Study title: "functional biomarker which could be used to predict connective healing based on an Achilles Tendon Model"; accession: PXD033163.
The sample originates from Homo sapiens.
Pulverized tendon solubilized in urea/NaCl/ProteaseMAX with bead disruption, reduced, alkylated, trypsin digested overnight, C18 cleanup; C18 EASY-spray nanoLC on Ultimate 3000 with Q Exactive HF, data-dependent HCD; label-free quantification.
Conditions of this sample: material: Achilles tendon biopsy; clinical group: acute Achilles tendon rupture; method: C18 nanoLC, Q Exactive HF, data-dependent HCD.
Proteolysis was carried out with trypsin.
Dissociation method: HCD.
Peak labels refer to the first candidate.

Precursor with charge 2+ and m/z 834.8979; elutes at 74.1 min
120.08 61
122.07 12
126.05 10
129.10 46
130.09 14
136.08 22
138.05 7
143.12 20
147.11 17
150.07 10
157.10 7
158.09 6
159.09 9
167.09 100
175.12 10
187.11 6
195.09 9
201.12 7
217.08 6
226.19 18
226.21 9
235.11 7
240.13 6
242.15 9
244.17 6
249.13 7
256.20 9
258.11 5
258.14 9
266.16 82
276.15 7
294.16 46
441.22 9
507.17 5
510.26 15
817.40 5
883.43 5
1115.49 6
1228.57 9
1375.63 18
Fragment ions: Imm-F (120.08) | y1-H2O+ (129.10) | y1-NH3+ (130.09) | y1+ (147.11) | a1+ (167.09) | int ES (217.08) | int SF (235.11) | y2-H2O+ (258.14) | a2+ (266.16) | y2+ (276.15) | b2+ (294.16) | b3+ (441.22) | y4+ (510.26) | b7+ (883.43) | y9+ (1115.49) | y10+ (1228.57) | y11+ (1375.63)
Candidate peptides:
#1 H[+57.0215]VFIVDDFESFEK: 45%
#2 [+57.0215]-HVFIVDDFESFEK: 45%
Same sequence; the site is what is uncertain.
From protein: Collagen alpha-1(XII) chain (COL12A1, Q99715)
Organism: Homo sapiens